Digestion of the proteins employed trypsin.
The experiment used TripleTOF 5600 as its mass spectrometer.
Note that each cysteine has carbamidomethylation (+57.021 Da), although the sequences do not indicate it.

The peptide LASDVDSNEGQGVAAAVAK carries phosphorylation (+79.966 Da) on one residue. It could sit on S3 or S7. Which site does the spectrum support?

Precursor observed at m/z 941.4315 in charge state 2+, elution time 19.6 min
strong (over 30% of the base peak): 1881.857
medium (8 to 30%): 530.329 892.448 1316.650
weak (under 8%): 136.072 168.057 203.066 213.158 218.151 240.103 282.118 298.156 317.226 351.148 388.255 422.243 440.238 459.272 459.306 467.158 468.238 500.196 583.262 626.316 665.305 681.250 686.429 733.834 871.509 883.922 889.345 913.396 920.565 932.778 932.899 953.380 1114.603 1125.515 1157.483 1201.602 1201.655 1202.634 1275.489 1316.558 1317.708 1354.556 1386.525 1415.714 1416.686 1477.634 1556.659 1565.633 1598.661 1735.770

b4 at 467.158, b6 at 681.250 and y14 at 1316.650 can be matched with the modification on S3, but not with it on S7. S3 is the site: LAS[Phospho]DVDSNEGQGVAAAVAK.

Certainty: 0.99
Peak annotations:
218.15	y2
388.26	y4
530.33	y6
686.43	y8
871.51	y10
1114.60	y12
1201.60	y13
1316.65	y14
1415.71	y15
467.16	b4
681.25	b6
1565.63	b16
1735.77	b18
468.24	b5-H3PO4
583.26	b6-H3PO4
913.40	b9-H3PO4
892.45	precursor-H3PO4^2+
1881.86	precursor